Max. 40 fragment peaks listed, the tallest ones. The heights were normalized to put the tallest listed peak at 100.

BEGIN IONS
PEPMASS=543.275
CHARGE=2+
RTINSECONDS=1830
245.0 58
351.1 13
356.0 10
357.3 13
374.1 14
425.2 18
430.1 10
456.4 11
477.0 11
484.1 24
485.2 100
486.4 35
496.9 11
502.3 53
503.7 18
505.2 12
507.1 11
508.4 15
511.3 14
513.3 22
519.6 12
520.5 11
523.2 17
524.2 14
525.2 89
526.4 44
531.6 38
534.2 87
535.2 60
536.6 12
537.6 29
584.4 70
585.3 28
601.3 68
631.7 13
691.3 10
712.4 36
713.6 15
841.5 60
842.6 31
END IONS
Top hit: GKEAVVQEPE
Conf.: high
Could also be: none in contention
Theoretical neutral mass: 1084.5401 Da
Share of listed intensity explained: 54%
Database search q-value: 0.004
Protein match: Probable ATP-dependent RNA helicase DDX27 (DDX27, Q96GQ7)
Protein's organism: Homo sapiens
Stretches of unproven order: G1-V5, P9-E10
Ion assignments:
485.2	b5+
534.2	p-H2O++
584.4	b6+
601.3	y5+
841.5	b8+
245.0	y2+
502.3	y4+
712.4	b7+
486.4	b5+ 13C
842.6	b8+ 13C
585.3	b6+ 13C
713.6	b7+ 13C
374.1	y3+

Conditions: Species sampled: Homo sapiens. Digestion of the proteins employed trypsin. Spectra were recorded on LTQ Orbitrap Velos using CID fragmentation. Fragments were measured at unit resolution, so match them within 0.5 m/z.